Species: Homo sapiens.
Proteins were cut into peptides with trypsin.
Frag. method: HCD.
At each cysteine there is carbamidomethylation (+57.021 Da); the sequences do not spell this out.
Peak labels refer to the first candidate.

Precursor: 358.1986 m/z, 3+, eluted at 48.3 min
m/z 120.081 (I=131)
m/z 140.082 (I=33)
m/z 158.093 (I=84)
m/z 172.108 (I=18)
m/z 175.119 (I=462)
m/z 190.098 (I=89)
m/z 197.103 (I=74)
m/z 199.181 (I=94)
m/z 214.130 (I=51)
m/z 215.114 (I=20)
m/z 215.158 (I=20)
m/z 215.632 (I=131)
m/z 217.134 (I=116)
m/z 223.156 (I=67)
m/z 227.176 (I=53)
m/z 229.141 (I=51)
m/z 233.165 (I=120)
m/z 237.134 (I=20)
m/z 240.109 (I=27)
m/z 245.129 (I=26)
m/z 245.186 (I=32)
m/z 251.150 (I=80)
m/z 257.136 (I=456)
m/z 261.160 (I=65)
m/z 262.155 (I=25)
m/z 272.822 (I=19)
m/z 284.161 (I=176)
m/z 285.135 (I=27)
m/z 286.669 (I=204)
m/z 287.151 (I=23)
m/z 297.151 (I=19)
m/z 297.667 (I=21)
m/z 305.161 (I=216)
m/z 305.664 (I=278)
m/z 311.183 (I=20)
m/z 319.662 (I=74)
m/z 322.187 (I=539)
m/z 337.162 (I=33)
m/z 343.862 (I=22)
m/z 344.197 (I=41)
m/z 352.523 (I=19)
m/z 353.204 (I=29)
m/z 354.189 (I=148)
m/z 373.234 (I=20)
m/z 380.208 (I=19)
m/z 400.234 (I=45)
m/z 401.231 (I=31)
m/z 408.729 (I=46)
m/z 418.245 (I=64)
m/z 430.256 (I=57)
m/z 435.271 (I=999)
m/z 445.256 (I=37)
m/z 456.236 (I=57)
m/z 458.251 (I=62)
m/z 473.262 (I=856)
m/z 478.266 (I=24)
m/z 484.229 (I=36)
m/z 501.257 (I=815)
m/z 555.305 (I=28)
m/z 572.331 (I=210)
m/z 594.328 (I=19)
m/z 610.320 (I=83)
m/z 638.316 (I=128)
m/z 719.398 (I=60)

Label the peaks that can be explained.
175.12 [y1+], 322.19 [y2+], 435.27 [y3+], 572.33 [y4+], 286.67 [y4++], 719.40 [y5+], 408.73 [y6++], 272.82 [y6+++], 257.14 [b2+], 354.19 [b3+], 501.26 [b4+], 638.32 [b5+], 319.66 [b5++], 158.09 [y1-NH3+], 305.16 [y2-NH3+], 418.25 [y3-NH3+], 555.31 [y4-NH3+], 478.27 [y7-NH3++], 240.11 [b2-NH3+], 337.16 [b3-NH3+], 484.23 [b4-NH3+], 229.14 [a2+], 473.26 [a4+], 610.32 [a5+], 352.52 [parent-NH3+++], 217.13 [internal PF-CO], 223.16 [internal HL-CO], 233.17 [internal LF-CO], 245.13 [internal PF], 251.15 [internal HL], 261.16 [internal LF], 285.14 [internal FH], 401.23 [internal RPF], 120.08 [immonium F]

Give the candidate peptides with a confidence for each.
(+43.01)-GRPFHLFR - 0.99